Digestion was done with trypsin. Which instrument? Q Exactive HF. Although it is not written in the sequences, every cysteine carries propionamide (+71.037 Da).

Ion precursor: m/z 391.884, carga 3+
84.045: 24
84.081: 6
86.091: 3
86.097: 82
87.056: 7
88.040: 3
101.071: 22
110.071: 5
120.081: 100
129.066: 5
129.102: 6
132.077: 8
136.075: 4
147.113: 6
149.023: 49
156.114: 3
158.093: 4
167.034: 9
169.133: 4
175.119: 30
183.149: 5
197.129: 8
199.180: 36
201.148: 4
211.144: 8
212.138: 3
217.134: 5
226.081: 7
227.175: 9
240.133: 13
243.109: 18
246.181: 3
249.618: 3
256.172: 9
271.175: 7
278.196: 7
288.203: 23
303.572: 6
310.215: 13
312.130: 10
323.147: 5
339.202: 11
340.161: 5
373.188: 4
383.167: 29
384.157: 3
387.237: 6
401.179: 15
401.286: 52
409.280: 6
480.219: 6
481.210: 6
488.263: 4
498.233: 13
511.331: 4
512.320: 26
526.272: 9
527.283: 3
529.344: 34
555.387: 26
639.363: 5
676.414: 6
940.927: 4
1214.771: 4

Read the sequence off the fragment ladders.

At charge 3+, a precursor m/z of 391.884 gives a neutral mass of 1172.630 Da.

y series | from C-terminus | start H2O + H+ (19.018):
y1 175.119: +156.101 = R
y2 288.203: +113.084 = L/I
y3 401.286: +113.083 = L/I
y4 529.344: +128.058 = Q
y5 676.414: +147.070 = F
Subtracting the last y ion from MH+: 497.22 = residues not identified by this step

b series, read from the N-terminus, beginning at a proton (1.007):
b2 243.109: +242.102 = a gap consistent with N + Q
b4 401.179: +158.070 = a gap consistent with A + S, or G + T
b5 498.233: +97.054 = P

Together the steps give [242.102][158.070]PFQLLR, with each open stretch written as its mass. Each L may be isoleucine.

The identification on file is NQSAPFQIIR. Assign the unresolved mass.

- NQ: calculated 242.102, observed 242.102
- SA: calculated 158.069, observed 158.070
The whole peptide comes to 1172.630 Da, against 1172.630 measured.

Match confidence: near certain, 99%
Fragment annotation:
84.045 immonium Q-NH3
86.097 immonium L/I
87.056 a1
101.071 immonium Q
120.081 immonium F
158.093 y1-NH3
175.119 y1
199.180 int(II-CO)
201.148 y3²⁺
226.081 b2-NH3
227.175 int(II)
243.109 b2
271.175 y2-NH3
288.203 y2
312.130 b3-H2O
373.188 int(PFQ)
383.167 b4-H2O
387.237 y6²⁺
401.179 b4
401.286 y3
480.219 b5-H2O
498.233 b5
511.331 y4-H2O
512.320 y4-NH3
529.344 y4
676.414 y5